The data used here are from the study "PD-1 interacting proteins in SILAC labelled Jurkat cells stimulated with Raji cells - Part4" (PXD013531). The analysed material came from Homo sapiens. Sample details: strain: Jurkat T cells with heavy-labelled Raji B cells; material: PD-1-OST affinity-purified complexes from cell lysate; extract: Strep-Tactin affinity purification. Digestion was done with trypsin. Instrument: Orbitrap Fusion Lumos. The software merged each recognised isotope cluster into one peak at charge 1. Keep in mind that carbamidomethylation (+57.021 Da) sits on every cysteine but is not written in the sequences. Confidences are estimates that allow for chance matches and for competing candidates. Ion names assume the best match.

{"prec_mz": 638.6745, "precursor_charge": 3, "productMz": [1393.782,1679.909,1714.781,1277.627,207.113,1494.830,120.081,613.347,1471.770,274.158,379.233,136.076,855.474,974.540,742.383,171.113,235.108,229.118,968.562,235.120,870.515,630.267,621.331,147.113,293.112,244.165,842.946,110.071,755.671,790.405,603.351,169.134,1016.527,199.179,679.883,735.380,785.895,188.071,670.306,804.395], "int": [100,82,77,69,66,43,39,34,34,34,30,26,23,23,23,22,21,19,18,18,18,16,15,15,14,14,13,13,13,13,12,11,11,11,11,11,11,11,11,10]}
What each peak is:
| m/z | ion |
|---|---|
| 379.23 | y3+ +PPR[+10.0083] |
| 613.35 | y5+ +PH |
| 742.38 | y6+ +E |
| 855.47 | y7+ +I |
| 968.56 | y8+ +L |
| 1393.78 | y12+ |
| 1494.83 | y13+ +T |
| 1679.91 | y15+ +GQ |
| 235.11 | b2+ +SF |
| 207.11 | a2+ |
| 235.12 | int. PH |
| 110.07 | imm(H) |
| 120.08 | imm(F) |
Peptide: SFGQTPSQLLIEPHPPR[+10.0083] [near certain]
Mods: a heavy SILAC label on R17 | Calculated mass: 1913.0035 Da | Error: -0.9 ppm | Intensity explained: 48% | Bond coverage: 8 of 16 | From protein: Lipopolysaccharide-responsive and beige-like anchor protein (LRBA, P50851) | Location: 2473-2489 | Taxon: Homo sapiens